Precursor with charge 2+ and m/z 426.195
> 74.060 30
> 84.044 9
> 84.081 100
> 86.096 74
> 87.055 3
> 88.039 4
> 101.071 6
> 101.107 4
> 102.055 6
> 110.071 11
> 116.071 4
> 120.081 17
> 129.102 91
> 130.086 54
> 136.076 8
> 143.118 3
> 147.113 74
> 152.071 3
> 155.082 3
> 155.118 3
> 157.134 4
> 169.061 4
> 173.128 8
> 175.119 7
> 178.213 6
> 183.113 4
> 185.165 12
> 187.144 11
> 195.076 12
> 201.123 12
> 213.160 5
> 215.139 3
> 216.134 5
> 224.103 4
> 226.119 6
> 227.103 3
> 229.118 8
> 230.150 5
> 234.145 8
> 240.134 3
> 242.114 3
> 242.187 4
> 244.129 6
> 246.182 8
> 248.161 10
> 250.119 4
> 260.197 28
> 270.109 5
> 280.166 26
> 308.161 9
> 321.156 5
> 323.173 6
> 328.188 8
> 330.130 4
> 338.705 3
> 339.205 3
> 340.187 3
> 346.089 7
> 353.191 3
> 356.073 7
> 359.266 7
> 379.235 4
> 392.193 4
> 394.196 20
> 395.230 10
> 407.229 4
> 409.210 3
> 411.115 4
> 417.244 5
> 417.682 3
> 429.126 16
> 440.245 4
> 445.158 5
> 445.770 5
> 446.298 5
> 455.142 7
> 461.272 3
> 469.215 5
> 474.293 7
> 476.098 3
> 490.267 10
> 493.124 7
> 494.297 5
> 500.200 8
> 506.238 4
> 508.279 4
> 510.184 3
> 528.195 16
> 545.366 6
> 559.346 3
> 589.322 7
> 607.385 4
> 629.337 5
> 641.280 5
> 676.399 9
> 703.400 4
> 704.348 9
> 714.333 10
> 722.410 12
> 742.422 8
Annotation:
147.113,y1 +K
260.197,y2 +L
359.266,y3 +V
474.293,y4 +D
589.322,y5 +D
704.348,y6 +D
493.124,b4
129.102,y1-H2O
130.086,y1-NH3
242.187,y2-H2O
429.126,b4-CH4SO
528.195,b5-CH4SO
641.280,b6-CH4SO
394.196,parent-CH4SO++
417.682,parent-NH3++
328.188,internal DVL
330.130,internal DDV
346.089,internal DDD
445.158,internal DDDV
84.081,immonium K-NH3
86.096,immonium L/I
88.039,immonium D
101.107,immonium K
Interpretation: M[Oxidation]DDDVLK - high, 99%
Formula: C34H58N8O15S; Explained intensity: 53%; Neutral mass: 850.375 Da; Residues whose order the peaks leave open: none

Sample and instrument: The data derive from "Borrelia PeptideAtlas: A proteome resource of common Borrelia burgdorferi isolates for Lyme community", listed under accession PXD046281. The sample comes from Borreliella burgdorferi. Experimental condition: run type: fraction series; strain: B31-5A4; extract: total proteome, high pH reversed-phase fractionation; fraction: fraction 3.